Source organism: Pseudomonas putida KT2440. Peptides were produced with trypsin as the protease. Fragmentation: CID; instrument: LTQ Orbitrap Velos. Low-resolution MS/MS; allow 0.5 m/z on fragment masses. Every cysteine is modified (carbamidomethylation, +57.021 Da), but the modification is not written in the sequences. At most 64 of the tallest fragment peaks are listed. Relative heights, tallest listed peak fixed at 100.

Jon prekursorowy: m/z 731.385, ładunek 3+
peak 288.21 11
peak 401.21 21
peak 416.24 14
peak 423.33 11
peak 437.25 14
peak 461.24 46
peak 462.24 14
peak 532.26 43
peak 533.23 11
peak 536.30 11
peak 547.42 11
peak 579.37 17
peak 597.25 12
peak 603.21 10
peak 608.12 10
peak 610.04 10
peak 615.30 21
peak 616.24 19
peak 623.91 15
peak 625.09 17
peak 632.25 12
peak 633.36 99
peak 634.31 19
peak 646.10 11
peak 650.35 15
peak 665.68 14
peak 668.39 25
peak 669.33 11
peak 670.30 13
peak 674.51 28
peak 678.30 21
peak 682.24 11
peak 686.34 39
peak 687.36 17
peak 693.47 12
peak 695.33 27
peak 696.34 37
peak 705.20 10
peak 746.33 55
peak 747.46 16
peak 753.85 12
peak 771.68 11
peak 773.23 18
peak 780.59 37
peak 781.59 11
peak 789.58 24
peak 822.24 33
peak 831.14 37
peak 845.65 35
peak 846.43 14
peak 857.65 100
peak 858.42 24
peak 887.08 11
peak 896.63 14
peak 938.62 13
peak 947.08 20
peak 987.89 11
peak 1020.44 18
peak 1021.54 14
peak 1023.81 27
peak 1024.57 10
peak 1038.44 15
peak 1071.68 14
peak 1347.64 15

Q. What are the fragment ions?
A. y(5) at 461.24 | y(6) +A at 532.26 | y(7) +T at 633.36 | y(8) +L at 746.33 | y(9)²⁺ +V at 423.33 | y(15)²⁺ at 753.85 | y(16)²⁺ +A at 789.58 | y(18)²⁺ +TL at 896.63 | y(19)²⁺ +T at 947.08 | b(4) at 401.21 | b(6) +TL at 615.30 | b(7) +A at 686.34 | b(11) at 1071.68 | b(11)²⁺ at 536.30 | b(12)²⁺ +F at 610.04 | b(13) +E at 1347.64 | b(13)²⁺ at 674.51 | b(15)²⁺ +VL at 780.59 | b(16)²⁺ +T at 831.14 | b(7)-H2O at 668.39 | b(16)-H2O²⁺ at 822.24 | b(17)-H2O²⁺ at 857.65 | y(9) or y(17)²⁺ at 845.65 | y(5) 13C at 462.24 | y(6) 13C at 533.23 | y(7) 13C at 634.31 | b(7)-H2O 13C at 669.33 | b(7) 13C at 687.36 | y(8) 13C at 747.46

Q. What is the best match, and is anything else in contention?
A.
* EGITTLASGLQFEVLTAGEGAK | secure